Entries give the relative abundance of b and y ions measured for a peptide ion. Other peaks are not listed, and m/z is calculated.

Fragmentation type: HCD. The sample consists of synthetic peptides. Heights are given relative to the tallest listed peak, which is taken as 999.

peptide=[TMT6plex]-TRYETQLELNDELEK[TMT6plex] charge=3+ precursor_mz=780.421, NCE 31
376.2757 180 <y1>, 390.2161 30 <b4++>, 487.3190 20 <b2>, 504.7692 60 <b6++>, 505.3183 160 <y2>, 561.3113 80 <b7++>, 618.4024 150 <y3>, 625.8326 310 <b8++>, 682.3746 140 <b9++>, 730.3957 70 <y10++>,
739.3961 140 <b10++>, 747.4450 130 <y4>, 779.4249 20 <b4>, 780.9196 999 <y11++>, 796.9095 230 <b11++>, 861.4308 140 <b12++>, 862.4719 140 <y5>, 917.9728 50 <b13++>, 976.5148 150 <y6>, 982.4941 50 <b14++>,
1008.5312 40 <b6>, 1089.5989 70 <y7>, 1121.6152 30 <b7>, 1218.6415 30 <y8>, 1250.6578 80 <b8>, 1331.7256 20 <y9>, 1363.7419 20 <b9>

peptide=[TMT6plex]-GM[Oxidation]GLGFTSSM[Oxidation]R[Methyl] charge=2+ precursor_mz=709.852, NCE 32
189.1346 999 <y1>, 287.1917 350 <b1>, 434.2271 200 <b2>, 491.2485 130 <b3>, 510.2341 230 <y4>, 604.3326 460 <b4>, 661.3541 180 <b5>, 808.4225 260 <b6>, 815.3716 160 <y7>, 909.4702 190 <b7>,
928.4557 50 <y8>, 985.4772 170 <y9>, 996.5022 150 <b8>, 1083.5342 120 <b9>, 1230.5696 70 <b10>

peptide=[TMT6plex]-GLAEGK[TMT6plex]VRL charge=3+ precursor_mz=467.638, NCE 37
132.1019 50 <y1>, 287.1917 100 <b1>, 288.2030 60 <y2>, 372.7683 20 <y4++>, 387.2714 40 <y3>, 400.2757 350 <b2>, 401.2790 430 <y5++>, 471.3128 480 <b3>, 501.3189 140 <y7++>, 507.8210 999 <b6++>,
557.3552 430 <b7++>, 557.8609 350 <y8++>, 600.3555 250 <b4>, 657.3769 30 <b5>, 801.5508 30 <y5>, 930.5934 30 <y6>, 1001.6305 30 <y7>

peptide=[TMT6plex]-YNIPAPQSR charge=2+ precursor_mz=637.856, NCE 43
175.1190 320 <y1>, 262.1510 70 <y2>, 390.2096 20 <y3>, 393.2336 330 <b1>, 487.2623 180 <y4>, 507.2765 999 <b2>, 558.2994 50 <y5>, 620.3605 609 <b3>, 655.3522 599 <y6>, 717.4133 70 <b4>,
768.4363 100 <y7>, 788.4504 300 <b5>, 882.4792 170 <y8>, 1013.5618 20 <b7>

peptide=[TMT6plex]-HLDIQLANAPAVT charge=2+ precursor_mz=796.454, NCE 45
120.0655 20 <y1>, 219.1339 60 <y2>, 367.2291 420 <b1>, 387.2238 30 <y4>, 475.2870 70 <b6++>, 480.3132 170 <b2>, 595.3401 999 <b3>, 603.3456 20 <b9++>, 708.4242 320 <b4>, 836.4828 300 <b5>,
949.5668 50 <b6>, 1020.6039 20 <b7>, 1134.6469 20 <b8>